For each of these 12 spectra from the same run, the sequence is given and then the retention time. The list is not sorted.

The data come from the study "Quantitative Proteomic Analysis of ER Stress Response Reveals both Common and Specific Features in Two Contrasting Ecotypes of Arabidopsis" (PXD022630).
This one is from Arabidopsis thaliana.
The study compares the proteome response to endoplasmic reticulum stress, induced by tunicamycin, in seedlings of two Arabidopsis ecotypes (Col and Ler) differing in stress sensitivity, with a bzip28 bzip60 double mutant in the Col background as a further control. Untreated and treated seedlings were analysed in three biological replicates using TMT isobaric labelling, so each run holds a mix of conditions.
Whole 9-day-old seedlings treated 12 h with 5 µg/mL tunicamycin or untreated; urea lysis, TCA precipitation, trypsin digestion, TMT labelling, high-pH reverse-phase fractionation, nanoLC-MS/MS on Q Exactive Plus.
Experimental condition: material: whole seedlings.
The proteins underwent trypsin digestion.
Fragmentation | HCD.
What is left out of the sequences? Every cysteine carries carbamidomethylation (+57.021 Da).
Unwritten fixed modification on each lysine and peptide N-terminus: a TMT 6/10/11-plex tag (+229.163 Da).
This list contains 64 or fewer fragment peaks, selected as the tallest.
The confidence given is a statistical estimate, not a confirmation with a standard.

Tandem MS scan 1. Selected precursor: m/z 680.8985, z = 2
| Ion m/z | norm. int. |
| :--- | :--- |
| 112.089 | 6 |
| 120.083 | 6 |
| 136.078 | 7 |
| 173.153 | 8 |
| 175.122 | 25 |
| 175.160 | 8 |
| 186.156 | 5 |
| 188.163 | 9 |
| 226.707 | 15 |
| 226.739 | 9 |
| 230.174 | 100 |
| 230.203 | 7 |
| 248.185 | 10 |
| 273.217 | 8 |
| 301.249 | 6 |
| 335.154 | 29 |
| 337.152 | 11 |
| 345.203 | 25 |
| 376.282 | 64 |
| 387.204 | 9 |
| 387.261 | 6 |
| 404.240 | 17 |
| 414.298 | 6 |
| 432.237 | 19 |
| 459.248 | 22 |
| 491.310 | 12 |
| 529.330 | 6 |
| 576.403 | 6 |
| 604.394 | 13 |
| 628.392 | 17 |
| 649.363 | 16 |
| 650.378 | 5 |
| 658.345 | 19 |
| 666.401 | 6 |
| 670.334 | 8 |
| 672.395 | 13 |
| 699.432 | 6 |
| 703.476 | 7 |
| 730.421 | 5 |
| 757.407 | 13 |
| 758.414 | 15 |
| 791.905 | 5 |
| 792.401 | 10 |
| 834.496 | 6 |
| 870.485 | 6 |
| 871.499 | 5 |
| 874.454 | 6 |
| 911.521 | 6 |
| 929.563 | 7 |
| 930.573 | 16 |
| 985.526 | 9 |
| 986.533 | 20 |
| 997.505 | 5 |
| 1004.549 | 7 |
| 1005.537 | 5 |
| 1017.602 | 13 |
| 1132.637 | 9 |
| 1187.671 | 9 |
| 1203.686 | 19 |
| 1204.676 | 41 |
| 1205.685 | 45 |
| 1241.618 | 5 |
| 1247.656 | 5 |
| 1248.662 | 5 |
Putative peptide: DSPEVLDK, 0.99
Fragment matches: 230.174 [cleaved tag]; 345.203 [b1]; 376.282 [y1]; 404.240 [a2]; 432.237 [b2]; 491.310 [y2]; 604.394 [y3]; 658.345 [b4]; 672.395 [precursor-NH3++]; 703.476 [y4]; 757.407 [b5]; 870.485 [b6]; 871.499 [b6 isotope]; 929.563 [y6]; 985.526 [b7]
tR = 16.0 min

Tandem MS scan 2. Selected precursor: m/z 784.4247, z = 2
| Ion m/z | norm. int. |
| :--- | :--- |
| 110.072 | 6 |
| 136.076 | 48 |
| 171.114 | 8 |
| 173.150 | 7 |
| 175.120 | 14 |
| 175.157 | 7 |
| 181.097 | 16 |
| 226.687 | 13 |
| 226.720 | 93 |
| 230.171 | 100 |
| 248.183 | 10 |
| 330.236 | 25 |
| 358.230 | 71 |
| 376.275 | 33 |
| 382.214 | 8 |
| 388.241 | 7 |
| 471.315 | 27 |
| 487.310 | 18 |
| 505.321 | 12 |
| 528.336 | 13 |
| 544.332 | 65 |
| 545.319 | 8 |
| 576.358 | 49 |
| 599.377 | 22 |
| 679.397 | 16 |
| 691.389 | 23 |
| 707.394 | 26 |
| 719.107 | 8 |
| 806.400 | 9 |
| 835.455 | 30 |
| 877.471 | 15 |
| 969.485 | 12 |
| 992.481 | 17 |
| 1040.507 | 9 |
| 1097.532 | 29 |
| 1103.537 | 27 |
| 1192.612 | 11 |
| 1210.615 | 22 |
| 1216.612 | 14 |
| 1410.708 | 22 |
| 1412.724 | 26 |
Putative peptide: QIGAYDDAEK, 0.90
Fragment matches: 136.076 [imm. Y]; 171.114 [internal-IG]; 230.171 [cleaved tag]; 330.236 [a1]; 358.230 [b1]; 376.275 [y1]; 471.315 [b2]; 487.310 [y2-H2O]; 505.321 [y2]; 528.336 [b3]; 576.358 [y3]; 599.377 [b4]; 691.389 [y4]; 806.400 [y5]; 877.471 [b6]; 969.485 [y6]; 992.481 [b7]; 1040.507 [y7]; 1097.532 [y8]; 1210.615 [y9]
tR = 13.7 min

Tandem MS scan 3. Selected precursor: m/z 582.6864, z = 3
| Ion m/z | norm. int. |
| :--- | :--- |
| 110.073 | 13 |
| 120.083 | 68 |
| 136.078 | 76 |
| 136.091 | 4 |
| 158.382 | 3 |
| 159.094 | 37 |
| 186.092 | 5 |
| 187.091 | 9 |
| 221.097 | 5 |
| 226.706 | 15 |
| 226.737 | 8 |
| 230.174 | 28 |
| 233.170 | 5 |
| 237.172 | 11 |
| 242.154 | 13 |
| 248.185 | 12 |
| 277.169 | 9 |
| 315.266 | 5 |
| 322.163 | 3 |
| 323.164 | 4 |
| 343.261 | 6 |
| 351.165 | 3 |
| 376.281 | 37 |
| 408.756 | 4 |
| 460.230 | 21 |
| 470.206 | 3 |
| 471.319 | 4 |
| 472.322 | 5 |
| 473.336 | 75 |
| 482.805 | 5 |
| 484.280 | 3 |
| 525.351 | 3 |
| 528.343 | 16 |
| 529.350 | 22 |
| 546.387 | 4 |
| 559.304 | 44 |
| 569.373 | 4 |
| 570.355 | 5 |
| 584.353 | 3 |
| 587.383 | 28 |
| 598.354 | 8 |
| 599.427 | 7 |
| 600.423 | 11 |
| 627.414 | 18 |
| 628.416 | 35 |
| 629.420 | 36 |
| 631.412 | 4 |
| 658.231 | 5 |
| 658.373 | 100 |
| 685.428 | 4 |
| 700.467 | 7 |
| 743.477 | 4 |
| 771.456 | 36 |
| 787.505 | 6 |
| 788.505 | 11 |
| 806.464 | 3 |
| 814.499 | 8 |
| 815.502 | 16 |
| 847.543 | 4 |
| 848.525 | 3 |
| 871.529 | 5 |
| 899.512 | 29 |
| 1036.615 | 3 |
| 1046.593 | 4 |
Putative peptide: DDVVIQFINPK, 0.99
Fragment matches: 120.083 [imm. F]; 230.174 [cleaved tag]; 237.172 [y2++]; 242.154 [internal-IQ]; 376.281 [y1]; 460.230 [b2]; 473.336 [y2]; 559.304 [b3]; 569.373 [y3-H2O]; 570.355 [y3-NH3]; 587.383 [y3]; 658.373 [b4]; 700.467 [y4]; 771.456 [b5]; 847.543 [y5]; 871.529 [a6]; 899.512 [b6]; 1046.593 [b7]
tR = 38.9 min

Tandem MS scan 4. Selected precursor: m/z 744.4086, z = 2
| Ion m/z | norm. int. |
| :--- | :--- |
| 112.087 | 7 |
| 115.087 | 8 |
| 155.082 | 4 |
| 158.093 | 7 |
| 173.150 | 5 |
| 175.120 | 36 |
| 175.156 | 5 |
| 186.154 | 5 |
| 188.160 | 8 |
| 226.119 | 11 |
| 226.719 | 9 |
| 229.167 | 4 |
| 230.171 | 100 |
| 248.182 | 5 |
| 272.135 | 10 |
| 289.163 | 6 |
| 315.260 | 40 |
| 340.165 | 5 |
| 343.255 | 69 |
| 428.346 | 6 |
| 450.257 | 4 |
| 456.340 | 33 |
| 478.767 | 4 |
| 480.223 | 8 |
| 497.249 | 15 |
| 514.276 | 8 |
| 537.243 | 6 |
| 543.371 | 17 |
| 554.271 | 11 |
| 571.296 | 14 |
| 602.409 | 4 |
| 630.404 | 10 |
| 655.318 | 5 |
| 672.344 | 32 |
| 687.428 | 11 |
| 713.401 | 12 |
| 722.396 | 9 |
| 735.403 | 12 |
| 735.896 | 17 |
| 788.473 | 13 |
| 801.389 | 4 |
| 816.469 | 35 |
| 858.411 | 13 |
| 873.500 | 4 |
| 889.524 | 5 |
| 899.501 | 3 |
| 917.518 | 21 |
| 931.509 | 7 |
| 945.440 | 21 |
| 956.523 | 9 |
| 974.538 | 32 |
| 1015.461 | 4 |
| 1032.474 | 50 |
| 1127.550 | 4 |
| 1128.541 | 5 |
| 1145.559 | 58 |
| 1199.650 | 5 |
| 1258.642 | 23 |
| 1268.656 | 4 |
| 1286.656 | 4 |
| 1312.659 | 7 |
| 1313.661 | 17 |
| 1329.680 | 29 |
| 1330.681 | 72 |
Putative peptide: LLSSGETGPQNR, 0.99
Fragment matches: 112.087 [imm. R-NH3]; 155.082 [internal-GP]; 158.093 [y1-NH3]; 175.120 [y1]; 226.119 [internal-PQ]; 230.171 [cleaved tag]; 272.135 [y2-NH3]; 289.163 [y2]; 315.260 [a1]; 340.165 [internal-PQN]; 343.255 [b1]; 428.346 [a2]; 456.340 [b2]; 497.249 [y4-NH3]; 514.276 [y4]; 543.371 [b3]; 554.271 [y5-NH3]; 571.296 [y5]; 602.409 [a4]; 630.404 [b4]; 655.318 [y6-NH3]; 672.344 [y6]; 687.428 [b5]; 735.403 [precursor-H2O++]; 735.896 [precursor-NH3++]; 788.473 [a6]; 801.389 [y7]; 816.469 [b6]; 858.411 [y8]; 889.524 [a7]; 899.501 [b7-H2O]; 917.518 [b7]; 945.440 [y9]; 956.523 [b8-H2O]; 974.538 [b8]; 1032.474 [y10]; 1127.550 [y11-H2O]; 1128.541 [y11-NH3]; 1145.559 [y11]; 1199.650 [b10]
tR = 12.4 min

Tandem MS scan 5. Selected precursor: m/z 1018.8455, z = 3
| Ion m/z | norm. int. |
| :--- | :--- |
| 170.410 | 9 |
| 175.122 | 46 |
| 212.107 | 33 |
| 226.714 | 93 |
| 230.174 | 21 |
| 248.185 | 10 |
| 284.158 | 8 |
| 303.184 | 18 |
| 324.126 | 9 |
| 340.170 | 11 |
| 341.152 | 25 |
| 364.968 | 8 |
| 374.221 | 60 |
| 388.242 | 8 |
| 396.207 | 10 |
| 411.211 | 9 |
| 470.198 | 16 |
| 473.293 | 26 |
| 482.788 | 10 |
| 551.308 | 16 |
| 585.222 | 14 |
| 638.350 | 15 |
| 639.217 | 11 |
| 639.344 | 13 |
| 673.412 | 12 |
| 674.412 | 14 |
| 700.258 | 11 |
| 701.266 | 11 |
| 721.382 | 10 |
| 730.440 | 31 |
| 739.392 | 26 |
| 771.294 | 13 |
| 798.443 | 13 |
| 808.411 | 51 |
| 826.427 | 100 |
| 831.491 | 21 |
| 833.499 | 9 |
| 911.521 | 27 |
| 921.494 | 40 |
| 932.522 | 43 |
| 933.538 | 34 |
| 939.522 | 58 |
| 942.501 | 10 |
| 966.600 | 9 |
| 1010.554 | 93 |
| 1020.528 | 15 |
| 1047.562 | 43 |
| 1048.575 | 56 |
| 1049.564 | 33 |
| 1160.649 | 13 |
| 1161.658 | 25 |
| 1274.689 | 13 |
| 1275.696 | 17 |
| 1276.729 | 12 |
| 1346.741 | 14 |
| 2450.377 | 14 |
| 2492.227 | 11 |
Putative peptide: ASYSTSIAPNEEDDANLDTTGSLVAQR, 0.99
Fragment matches: 175.122 [y1]; 212.107 [internal-PN]; 230.174 [cleaved tag]; 303.184 [y2]; 341.152 [internal-PNE]; 374.221 [y3]; 388.242 [b2]; 470.198 [internal-PNEE]; 473.293 [y4]; 551.308 [b3]; 585.222 [internal-PNEED]; 638.350 [b4]; 639.344 [b4 isotope]; 673.412 [y6]; 700.258 [internal-PNEEDD]; 721.382 [b5-H2O]; 730.440 [y7]; 739.392 [b5]; 798.443 [a6]; 808.411 [b6-H2O]; 826.427 [b6]; 831.491 [y8]; 911.521 [a7]; 921.494 [b7-H2O]; 932.522 [y9]; 933.538 [y9 isotope]; 939.522 [b7]; 1010.554 [b8]; 1047.562 [y10]; 1048.575 [y10 isotope]; 1049.564 [y10 2nd isotope]; 1160.649 [y11]; 1274.689 [y12]; 1275.696 [y12 isotope]
tR = 26.2 min

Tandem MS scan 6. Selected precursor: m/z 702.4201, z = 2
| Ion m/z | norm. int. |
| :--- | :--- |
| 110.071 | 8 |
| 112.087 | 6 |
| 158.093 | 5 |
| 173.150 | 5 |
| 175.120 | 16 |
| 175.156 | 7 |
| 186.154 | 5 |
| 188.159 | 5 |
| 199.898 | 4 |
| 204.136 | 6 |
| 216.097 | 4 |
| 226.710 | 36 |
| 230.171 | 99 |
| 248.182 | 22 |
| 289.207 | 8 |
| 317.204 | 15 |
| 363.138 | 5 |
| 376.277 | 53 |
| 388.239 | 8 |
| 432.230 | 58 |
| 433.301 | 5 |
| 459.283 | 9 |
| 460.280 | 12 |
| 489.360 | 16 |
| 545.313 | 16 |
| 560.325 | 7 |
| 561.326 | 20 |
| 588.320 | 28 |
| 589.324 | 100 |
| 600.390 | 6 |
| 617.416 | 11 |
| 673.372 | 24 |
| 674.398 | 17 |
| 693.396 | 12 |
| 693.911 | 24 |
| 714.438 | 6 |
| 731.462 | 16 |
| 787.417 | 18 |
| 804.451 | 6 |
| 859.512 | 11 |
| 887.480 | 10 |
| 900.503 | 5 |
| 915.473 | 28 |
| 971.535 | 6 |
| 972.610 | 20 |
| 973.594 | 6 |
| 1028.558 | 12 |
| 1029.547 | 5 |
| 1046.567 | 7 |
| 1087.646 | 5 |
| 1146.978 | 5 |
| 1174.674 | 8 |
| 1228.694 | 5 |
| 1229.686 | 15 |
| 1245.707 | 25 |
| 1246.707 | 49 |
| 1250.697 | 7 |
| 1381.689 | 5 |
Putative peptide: SDLQNQLK, 0.99
Fragment matches: 230.171 [cleaved tag]; 289.207 [a1]; 317.204 [b1]; 376.277 [y1]; 432.230 [b2]; 489.360 [y2]; 545.313 [b3]; 600.390 [y3-NH3]; 617.416 [y3]; 673.372 [b4]; 693.911 [precursor-NH3++]; 714.438 [y4-NH3]; 731.462 [y4]; 787.417 [b5]; 859.512 [y5]; 887.480 [a6]; 915.473 [b6]; 972.610 [y6]; 1028.558 [b7]; 1029.547 [b7 isotope]
tR = 14.2 min

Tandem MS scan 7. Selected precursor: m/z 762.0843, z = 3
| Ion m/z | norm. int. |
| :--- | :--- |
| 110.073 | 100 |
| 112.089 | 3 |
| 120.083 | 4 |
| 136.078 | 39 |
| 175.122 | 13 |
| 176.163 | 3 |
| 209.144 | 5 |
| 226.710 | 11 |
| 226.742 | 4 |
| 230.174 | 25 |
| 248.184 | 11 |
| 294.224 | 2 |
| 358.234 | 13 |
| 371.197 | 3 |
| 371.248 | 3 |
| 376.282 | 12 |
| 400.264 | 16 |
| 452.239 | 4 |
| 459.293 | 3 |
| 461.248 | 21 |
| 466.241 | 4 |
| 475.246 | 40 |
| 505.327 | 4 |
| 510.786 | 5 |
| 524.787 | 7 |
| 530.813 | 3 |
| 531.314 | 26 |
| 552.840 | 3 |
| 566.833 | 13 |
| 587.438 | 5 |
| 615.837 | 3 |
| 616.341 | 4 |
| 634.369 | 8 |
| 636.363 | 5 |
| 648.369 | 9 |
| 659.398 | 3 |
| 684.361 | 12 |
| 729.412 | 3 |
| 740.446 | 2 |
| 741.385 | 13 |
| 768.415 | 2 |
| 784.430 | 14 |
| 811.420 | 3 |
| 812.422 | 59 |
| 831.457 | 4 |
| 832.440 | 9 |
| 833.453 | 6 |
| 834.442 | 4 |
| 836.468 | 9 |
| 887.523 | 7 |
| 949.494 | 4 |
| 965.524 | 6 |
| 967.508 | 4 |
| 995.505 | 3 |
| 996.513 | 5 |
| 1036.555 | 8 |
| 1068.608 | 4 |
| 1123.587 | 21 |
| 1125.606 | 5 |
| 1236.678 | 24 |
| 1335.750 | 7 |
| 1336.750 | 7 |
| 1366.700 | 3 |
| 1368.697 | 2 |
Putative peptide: QPNDGAHVLSAESLANLYR, 0.99
Fragment matches: 110.073 [imm. H]; 112.089 [imm. R-NH3]; 136.078 [imm. Y]; 175.122 [y1]; 230.174 [cleaved tag]; 358.234 [b1]; 466.241 [b7-H2O++]; 475.246 [b7++]; 524.787 [b8++]; 615.837 [b10-H2O++]; 636.363 [y5]; 684.361 [b4]; 741.385 [b5]; 784.430 [a6]; 812.422 [b6]; 836.468 [y7]; 949.494 [b7]; 965.524 [y8]; 1036.555 [y9]; 1123.587 [y10]; 1236.678 [y11]; 1335.750 [y12]; 1336.750 [y12 isotope]
tR = 28.1 min

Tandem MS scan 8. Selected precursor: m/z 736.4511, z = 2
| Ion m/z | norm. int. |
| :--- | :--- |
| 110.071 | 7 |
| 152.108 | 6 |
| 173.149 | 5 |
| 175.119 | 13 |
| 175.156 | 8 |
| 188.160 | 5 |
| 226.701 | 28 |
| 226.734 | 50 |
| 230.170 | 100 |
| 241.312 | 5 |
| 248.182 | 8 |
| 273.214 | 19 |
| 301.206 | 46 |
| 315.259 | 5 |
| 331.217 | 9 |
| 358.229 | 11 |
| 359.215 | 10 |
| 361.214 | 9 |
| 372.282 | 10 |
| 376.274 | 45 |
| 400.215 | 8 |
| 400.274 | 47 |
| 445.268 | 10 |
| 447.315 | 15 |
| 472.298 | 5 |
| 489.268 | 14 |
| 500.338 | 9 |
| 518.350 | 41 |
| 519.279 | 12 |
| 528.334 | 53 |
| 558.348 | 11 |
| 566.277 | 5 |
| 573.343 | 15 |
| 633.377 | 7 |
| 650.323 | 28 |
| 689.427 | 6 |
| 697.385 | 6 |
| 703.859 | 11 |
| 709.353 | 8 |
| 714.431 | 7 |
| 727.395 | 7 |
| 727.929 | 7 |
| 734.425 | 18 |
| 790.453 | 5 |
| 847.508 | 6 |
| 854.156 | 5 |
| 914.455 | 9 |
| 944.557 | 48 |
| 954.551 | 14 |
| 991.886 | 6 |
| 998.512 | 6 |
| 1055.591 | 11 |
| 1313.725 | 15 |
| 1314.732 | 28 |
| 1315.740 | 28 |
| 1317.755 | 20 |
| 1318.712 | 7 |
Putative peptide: AVQPLTDAAK, 0.99
Fragment matches: 230.170 [cleaved tag]; 273.214 [a1]; 301.206 [b1]; 372.282 [a2]; 376.274 [y1]; 400.274 [b2]; 447.315 [y2]; 500.338 [a3]; 518.350 [y3]; 528.334 [b3]; 633.377 [y4]; 727.929 [precursor-NH3++]; 734.425 [y5]; 847.508 [y6]; 944.557 [y7]; 954.551 [b7]; 1055.591 [y8-NH3]
tR = 17.8 min

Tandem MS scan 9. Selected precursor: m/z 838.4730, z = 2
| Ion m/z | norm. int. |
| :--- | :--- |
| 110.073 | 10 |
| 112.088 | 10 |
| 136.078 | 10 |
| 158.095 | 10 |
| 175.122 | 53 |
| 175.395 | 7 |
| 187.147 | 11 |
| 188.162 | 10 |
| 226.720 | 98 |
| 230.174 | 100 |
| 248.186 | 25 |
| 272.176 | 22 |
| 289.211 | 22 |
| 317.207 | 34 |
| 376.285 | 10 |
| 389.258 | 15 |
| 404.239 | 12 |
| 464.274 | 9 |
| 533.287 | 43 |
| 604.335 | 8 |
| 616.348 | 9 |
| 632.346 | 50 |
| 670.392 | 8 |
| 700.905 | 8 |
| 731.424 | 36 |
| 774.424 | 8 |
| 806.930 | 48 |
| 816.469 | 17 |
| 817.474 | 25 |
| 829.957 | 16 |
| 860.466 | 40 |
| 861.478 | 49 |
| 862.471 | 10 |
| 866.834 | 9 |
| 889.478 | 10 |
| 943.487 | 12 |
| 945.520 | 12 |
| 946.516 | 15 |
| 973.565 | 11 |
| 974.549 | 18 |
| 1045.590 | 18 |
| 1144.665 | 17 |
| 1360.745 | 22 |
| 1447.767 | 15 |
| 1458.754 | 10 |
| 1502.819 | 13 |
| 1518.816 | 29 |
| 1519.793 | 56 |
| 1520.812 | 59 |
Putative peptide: SSEVVEIQGETLR, 0.99
Fragment matches: 112.088 [imm. R-NH3]; 158.095 [y1-NH3]; 175.122 [y1]; 230.174 [cleaved tag]; 289.211 [a1]; 317.207 [b1]; 389.258 [y3]; 404.239 [b2]; 533.287 [b3]; 632.346 [b4]; 731.424 [b5]; 816.469 [y7]; 829.957 [precursor-NH3++]; 860.466 [b6]; 945.520 [y8]; 973.565 [b7]
tR = 20.1 min

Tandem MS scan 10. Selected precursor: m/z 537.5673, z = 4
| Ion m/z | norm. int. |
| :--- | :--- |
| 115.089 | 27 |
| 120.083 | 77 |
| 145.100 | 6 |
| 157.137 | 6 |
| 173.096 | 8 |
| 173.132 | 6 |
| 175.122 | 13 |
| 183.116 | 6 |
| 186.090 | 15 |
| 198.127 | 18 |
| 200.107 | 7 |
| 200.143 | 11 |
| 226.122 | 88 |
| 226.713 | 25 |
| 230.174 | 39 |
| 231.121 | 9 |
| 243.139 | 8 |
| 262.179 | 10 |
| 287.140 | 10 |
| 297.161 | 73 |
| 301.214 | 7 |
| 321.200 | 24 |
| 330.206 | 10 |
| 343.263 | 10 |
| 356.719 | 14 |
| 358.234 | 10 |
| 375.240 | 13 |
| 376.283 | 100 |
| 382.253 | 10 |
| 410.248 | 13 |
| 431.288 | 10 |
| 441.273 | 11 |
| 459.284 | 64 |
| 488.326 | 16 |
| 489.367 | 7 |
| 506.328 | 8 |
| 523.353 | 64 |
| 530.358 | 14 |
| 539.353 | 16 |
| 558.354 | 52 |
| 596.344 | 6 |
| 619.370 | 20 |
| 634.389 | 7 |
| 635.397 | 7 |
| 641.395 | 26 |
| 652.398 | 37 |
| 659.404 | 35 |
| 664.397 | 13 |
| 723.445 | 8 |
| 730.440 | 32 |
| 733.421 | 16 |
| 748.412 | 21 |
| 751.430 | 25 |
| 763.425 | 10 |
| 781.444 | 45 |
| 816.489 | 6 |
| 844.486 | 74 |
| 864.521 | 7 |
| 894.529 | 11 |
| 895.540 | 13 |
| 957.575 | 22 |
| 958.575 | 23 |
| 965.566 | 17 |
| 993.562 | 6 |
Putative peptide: AGTVTANIPQAIEEFK, 0.99
Fragment matches: 120.083 [imm. F]; 145.100 [internal-TA-CO]; 173.096 [internal-TA]; 186.090 [internal-AN]; 198.127 [internal-PQ-CO]; 200.107 [internal-QA]; 226.122 [internal-PQ]; 230.174 [cleaved tag]; 243.139 [internal-IE]; 262.179 [y2++]; 287.140 [internal-TAN]; 297.161 [internal-PQA]; 301.214 [b1]; 358.234 [b2]; 376.283 [y1]; 410.248 [internal-IPQA]; 431.288 [a3]; 441.273 [b3-H2O]; 459.284 [b3]; 506.328 [y2-NH3]; 523.353 [y2]; 530.358 [a4]; 558.354 [b4]; 634.389 [y3-H2O]; 641.395 [b5-H2O]; 652.398 [y3]; 659.404 [b5]; 730.440 [b6]; 763.425 [y4-H2O]; 781.444 [y4]; 816.489 [a7]; 844.486 [b7]; 894.529 [y5]; 957.575 [b8]; 958.575 [b8 isotope]; 965.566 [y6]
tR = 39.2 min

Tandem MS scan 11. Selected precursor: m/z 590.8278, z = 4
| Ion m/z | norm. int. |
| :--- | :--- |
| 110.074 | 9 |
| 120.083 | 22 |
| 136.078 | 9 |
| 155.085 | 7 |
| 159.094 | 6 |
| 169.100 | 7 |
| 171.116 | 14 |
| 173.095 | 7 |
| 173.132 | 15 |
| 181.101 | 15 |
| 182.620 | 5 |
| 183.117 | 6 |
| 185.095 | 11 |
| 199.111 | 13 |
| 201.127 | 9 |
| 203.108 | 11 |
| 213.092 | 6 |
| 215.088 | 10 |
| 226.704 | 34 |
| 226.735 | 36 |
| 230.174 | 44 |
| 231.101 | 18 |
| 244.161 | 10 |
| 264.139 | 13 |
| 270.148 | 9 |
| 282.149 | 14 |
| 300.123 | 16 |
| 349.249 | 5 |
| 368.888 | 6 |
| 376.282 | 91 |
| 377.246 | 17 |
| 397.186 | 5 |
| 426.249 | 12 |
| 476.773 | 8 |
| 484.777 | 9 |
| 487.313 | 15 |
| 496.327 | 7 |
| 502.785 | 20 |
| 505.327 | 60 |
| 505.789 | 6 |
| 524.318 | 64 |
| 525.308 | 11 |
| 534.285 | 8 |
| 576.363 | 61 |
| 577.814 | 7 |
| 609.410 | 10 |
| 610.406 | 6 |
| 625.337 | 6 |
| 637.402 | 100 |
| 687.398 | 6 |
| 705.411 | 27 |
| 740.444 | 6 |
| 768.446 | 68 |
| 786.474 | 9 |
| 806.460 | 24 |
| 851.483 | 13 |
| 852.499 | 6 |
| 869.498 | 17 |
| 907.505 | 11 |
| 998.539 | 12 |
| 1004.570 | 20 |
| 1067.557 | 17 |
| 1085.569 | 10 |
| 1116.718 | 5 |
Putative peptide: FFLMTESISAPTTEAEK, 0.99
Fragment matches: 120.083 [imm. F]; 169.100 [internal-AP]; 171.116 [internal-PT-CO]; 173.132 [internal-SI-CO]; 181.101 [internal-PT-H2O]; 183.117 [internal-SI-H2O]; 185.095 [internal-TT-H2O]; 199.111 [internal-PT]; 201.127 [internal-SI]; 203.108 [internal-TT]; 213.092 [internal-TE-H2O]; 230.174 [cleaved tag]; 231.101 [internal-TE]; 244.161 [y2-H2O++]; 270.148 [internal-APT]; 349.249 [a1]; 376.282 [y1]; 377.246 [b1]; 487.313 [y2-H2O]; 502.785 [y7++]; 505.327 [y2]; 524.318 [b2]; 576.363 [y3]; 609.410 [a3]; 610.406 [a3 isotope]; 637.402 [b3]; 687.398 [y4-H2O]; 705.411 [y4]; 740.444 [a4]; 768.446 [b4]; 806.460 [y5]; 851.483 [b5-H2O]; 852.499 [b5-H2O isotope]; 869.498 [b5]; 907.505 [y6]; 998.539 [b6]; 1004.570 [y7]; 1067.557 [b7-H2O]; 1085.569 [b7]
tR = 44.2 min

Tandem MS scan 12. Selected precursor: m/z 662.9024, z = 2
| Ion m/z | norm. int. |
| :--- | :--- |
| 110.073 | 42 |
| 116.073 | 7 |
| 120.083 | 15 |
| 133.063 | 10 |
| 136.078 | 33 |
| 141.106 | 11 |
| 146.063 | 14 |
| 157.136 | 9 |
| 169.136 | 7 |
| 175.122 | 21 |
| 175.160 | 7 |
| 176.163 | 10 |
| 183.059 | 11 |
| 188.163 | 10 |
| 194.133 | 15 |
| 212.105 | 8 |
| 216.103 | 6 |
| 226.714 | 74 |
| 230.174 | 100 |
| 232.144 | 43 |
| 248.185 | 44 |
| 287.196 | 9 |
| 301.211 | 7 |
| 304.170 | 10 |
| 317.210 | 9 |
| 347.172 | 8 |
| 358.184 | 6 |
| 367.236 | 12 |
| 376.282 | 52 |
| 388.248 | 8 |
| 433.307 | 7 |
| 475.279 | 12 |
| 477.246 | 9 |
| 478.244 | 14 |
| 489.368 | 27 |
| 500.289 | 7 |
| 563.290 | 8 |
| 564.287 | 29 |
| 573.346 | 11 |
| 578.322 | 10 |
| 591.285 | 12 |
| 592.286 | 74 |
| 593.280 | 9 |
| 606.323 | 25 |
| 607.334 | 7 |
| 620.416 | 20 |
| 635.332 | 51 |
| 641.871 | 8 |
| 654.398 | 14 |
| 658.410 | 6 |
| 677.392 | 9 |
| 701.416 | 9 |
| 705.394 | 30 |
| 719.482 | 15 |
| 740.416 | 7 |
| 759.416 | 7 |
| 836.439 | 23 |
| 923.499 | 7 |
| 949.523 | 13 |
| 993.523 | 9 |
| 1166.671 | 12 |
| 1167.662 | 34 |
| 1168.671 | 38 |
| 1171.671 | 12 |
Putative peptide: GTSMVMLK, 0.99
Fragment matches: 230.174 [cleaved tag]; 287.196 [b1]; 376.282 [y1]; 388.248 [b2]; 475.279 [b3]; 489.368 [y2]; 578.322 [a4]; 606.323 [b4]; 607.334 [b4 isotope]; 620.416 [y3]; 677.392 [a5]; 705.394 [b5]; 719.482 [y4]; 836.439 [b6]; 949.523 [b7]
tR = 24.9 min